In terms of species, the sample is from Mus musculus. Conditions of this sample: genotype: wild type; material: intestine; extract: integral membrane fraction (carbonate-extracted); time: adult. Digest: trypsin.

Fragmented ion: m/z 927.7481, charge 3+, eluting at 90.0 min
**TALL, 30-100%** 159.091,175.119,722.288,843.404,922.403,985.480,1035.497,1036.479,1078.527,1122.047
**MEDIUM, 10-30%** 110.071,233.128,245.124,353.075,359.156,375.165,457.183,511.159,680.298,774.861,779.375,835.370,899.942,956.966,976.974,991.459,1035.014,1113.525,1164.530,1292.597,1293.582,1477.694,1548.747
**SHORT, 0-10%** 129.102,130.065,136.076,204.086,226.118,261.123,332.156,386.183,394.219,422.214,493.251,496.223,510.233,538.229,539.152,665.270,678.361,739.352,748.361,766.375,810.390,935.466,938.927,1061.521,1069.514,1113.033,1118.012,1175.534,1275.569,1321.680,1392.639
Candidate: GSGC(+47.98)WSSVGNIHAGKQELSIGTNC(+57.02)DR
Conf.: strong, 85%
Close rivals: none in contention
Mods: trioxidation on C4 and carbamidomethylation on C24; Molecular formula: C111H177N37O43S2; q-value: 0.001; Neutral mass: 2780.222 Da; Order taken from the database: G1-C4, G14-K15, T22-D25
Explained peaks: {"175.119": "y1", "665.270": "y5", "722.288": "y6", "835.370": "y7", "922.403": "y8", "1035.497": "y9", "1164.530": "y10", "1292.597": "y11", "1477.694": "y13", "739.352": "y13++", "1548.747": "y14", "774.861": "y14++", "843.404": "y15++", "899.942": "y16++", "956.966": "y17++", "985.480": "y18++", "1035.014": "y19++", "1078.527": "y20++", "1122.047": "y21++", "353.075": "b4", "539.152": "b5", "1275.569": "y11-NH3", "976.974": "y18-NH3++", "1069.514": "y20-H2O++", "1113.033": "y21-H2O++", "1113.525": "y21-NH3++", "511.159": "a5", "394.219": "internal HAGK", "422.214": "internal GNIH", "110.071": "Imm-H", "159.091": "Imm-W"}